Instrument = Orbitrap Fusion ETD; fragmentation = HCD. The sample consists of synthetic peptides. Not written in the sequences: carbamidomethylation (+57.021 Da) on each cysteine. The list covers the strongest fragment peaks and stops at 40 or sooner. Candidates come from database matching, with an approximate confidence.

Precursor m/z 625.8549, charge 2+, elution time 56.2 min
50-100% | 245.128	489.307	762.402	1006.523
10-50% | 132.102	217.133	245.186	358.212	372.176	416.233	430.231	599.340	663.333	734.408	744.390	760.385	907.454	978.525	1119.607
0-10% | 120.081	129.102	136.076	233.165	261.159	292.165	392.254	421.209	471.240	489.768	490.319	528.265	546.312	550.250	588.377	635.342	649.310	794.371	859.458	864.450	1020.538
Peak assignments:
- 132.102: y1 +L
- 245.186: y2 +L
- 392.254: y3 +F
- 489.307: y4 +P
- 588.377: y5 +V
- 292.165: b2 +YK
- 421.209: b3 +E
- 550.250: b4 +E
- 663.333: b5 +L
- 762.402: b6 +V
- 859.458: b7 +P
- 430.231: b7^2
- 1006.523: b8 +F
- 1119.607: b9 +L
- 744.390: b6-H2O
- 635.342: a5
- 734.408: a6
- 978.525: a8
- 217.133: internal-PF-CO
- 233.165: internal-FL-CO
- 245.128: internal-PF
- 261.159: internal-FL
- 358.212: internal-PFL
- 372.176: internal-EEL
- 471.240: internal-EELV
- 120.081: Imm-F
- 136.076: Imm-Y
Best candidate: YKEELVPFLL (99%)
Mods: none | Chemical formula: C62H95N11O16 | Mass error: -0.5 ppm | Intensity explained: 86% | Measured neutral mass: 1249.695 Da | Termini: one end was not made by the enzyme